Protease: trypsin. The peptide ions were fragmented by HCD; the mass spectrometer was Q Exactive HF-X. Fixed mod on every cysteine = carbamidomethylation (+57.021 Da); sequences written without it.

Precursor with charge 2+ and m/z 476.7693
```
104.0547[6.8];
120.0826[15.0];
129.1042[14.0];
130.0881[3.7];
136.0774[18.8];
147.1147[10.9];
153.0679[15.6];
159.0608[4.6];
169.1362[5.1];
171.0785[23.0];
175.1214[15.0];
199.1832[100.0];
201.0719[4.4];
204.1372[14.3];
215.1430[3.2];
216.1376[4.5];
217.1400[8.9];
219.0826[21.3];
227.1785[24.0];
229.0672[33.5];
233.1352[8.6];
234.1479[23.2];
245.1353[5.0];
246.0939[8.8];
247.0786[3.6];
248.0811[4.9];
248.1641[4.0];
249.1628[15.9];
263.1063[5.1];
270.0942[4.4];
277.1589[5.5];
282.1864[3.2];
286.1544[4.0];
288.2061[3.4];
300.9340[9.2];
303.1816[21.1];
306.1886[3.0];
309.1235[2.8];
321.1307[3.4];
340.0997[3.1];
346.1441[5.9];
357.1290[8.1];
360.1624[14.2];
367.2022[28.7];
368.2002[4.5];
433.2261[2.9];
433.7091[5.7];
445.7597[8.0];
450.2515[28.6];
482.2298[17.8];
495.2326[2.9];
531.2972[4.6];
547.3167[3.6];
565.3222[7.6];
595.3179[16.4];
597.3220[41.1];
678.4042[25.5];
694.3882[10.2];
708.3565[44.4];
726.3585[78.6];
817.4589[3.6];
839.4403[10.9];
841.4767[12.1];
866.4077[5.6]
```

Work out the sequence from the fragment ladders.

Precursor m/z = 476.7693, charge = 2+, neutral mass = 951.524 Da.

The y-ion series, read from the C-terminus, with a start of 19.018 (water plus a proton):
y1 147.1147: +128.0969 = K
y2 204.1372: +57.0225 = G
y3 367.2022: +163.0650 = Y
y4 482.2298: +115.0276 = D
y5 595.3179: +113.0881 = L/I
y6 726.3585: +131.0406 = M
y7 839.4403: +113.0818 = L/I
From the final y ion to the whole peptide (MH+): 113.09 = L/I

The peptide comes out as LIMLDYGK, calculated mass 951.510 Da. Note that the steps do not separate L from I.

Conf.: 0.99
Annotation:
104.0547  imm M
129.1042  y1-H2O
130.0881  y1-NH3
136.0774  imm Y
147.1147  y1
199.1832  a2
204.1372  y2
227.1785  b2
360.1624  int(MLD)
367.2022  y3
482.2298  y4
595.3179  y5
726.3585  y6
839.4403  y7